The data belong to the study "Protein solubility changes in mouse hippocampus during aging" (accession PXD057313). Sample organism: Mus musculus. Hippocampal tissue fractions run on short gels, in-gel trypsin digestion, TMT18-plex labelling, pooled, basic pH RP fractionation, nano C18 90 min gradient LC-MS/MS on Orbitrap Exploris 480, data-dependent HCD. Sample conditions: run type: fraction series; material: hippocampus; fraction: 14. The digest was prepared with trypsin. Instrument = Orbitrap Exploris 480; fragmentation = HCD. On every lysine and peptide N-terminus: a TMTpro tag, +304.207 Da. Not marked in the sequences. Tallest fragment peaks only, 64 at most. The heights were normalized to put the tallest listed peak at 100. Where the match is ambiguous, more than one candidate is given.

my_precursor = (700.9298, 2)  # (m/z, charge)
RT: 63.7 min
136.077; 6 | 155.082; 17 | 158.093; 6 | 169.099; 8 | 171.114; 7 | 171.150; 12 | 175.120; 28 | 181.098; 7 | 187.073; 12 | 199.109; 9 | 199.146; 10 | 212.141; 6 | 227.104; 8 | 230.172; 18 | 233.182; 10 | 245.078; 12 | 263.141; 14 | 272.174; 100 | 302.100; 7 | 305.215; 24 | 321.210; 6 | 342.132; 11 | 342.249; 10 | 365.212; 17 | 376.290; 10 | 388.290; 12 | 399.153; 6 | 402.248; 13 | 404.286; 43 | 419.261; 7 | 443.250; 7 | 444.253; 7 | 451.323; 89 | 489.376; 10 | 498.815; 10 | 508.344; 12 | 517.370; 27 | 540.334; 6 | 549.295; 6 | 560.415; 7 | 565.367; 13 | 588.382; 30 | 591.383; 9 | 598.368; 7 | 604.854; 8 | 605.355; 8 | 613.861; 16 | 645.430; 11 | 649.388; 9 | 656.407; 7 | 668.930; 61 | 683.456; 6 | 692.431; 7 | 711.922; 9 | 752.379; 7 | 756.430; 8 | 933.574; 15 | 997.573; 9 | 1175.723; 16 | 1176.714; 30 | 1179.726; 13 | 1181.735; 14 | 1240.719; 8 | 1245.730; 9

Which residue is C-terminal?
Lysine, K.

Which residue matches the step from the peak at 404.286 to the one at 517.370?
gap=113.084; residue=leucine or isoleucine (L/I); residue mass=113.084

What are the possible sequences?
VIQTM[+15.9949]GK (95%)

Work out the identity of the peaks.
451.323 → y1
508.344 → y2
756.430 → y4
997.573 → y6
404.286 → b1
517.370 → b2
645.430 → b3
591.383 → y3-CH4SO
692.431 → y4-CH4SO
933.574 → y6-CH4SO
376.290 → a1
489.376 → a2
668.930 → parent-CH4SO++
305.215 → tag ion

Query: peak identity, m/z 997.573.
m/z 997.573, ion y6, the last 6 residues (IQTMGK), charge 1+.

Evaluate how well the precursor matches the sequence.
The calculated m/z is 700.9250, so the error is +6.9 ppm.

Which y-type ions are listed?
y1, y2, y4 and y6.

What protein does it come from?
Sodium-dependent phosphate transporter 1 (Slc20a1, Q61609), residues 585 to 591 (not unique: other genes encoding it, 1).